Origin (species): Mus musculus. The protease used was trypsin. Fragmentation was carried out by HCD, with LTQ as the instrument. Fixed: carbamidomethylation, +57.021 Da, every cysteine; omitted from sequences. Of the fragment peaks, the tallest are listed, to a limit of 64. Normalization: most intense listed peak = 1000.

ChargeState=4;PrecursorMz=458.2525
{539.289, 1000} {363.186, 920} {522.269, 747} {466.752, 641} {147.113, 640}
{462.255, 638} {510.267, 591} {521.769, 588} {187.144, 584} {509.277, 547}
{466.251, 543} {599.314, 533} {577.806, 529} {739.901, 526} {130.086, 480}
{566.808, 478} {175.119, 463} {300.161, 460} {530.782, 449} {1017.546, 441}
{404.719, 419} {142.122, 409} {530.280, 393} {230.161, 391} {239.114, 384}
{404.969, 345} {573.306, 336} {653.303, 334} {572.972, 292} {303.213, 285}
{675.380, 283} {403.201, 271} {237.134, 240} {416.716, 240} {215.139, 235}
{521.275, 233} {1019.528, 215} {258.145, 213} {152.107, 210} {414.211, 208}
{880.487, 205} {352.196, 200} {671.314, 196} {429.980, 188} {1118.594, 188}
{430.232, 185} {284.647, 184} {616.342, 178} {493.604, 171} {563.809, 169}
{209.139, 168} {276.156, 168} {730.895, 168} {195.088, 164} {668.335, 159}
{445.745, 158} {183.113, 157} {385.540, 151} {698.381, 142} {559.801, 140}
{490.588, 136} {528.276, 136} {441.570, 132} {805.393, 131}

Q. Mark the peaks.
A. {"147.113": "y1 +K", "276.156": "y2 +E", "363.186": "y3 +S", "462.255": "y4 +V", "599.314": "y5 +H", "300.161": "y5^2", "698.381": "y6 +V", "675.380": "y12^2", "739.901": "y13^2 +E", "493.604": "y13^3", "539.289": "y14^3 +H", "404.719": "y14^4", "572.972": "y15^3 +T", "429.980": "y15^4", "215.139": "b2 +LT", "352.196": "b3 +H", "445.745": "b8^2", "1019.528": "b9 +E", "510.267": "b9^2", "566.808": "b10^2 +L", "616.342": "b11^2 +V", "130.086": "y1-17", "258.145": "y2-18", "730.895": "y13-18^2", "187.144": "a2", "209.139": "int. VH-28", "237.134": "int. VH", "239.114": "int. TH", "404.969": "y14^4+i", "430.232": "y15^4+i", "573.306": "y15^3+i"}

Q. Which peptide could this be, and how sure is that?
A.
- LTHEVRGPELVHVSEK 99%